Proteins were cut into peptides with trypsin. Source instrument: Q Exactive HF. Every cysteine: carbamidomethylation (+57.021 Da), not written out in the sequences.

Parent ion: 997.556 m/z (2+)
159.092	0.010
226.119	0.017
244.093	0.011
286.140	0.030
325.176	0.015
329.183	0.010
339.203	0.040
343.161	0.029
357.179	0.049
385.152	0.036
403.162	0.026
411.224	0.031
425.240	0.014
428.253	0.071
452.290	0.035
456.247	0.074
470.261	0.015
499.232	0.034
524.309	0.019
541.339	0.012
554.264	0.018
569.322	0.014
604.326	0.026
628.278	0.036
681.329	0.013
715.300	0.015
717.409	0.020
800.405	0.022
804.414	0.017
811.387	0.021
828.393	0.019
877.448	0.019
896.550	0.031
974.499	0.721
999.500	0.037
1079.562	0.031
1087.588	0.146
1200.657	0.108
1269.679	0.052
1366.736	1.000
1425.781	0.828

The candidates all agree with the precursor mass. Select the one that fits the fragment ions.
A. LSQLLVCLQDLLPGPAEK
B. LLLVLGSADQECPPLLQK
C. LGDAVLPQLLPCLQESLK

C, which is LGDAVLPQLLPCLQESLK.

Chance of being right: 0.99
Peak annotations: y5 (604.326) | y6 (717.409) | y7 (877.448) | y8 (974.499) | y9 (1087.588) | y10 (1200.657) | y12 (1425.781) | b3 (286.140) | b4 (357.179) | b5 (456.247) | b6 (569.322) | a4 (329.183) | a5 (428.253) | a6 (541.339) | internal-PQ (226.119) | internal-GDA (244.093) | internal-LPQ (339.203) | internal-GDAV (343.161) | internal-LPQL (452.290) | internal-PCLQ (499.232) | internal-PCLQE (628.278)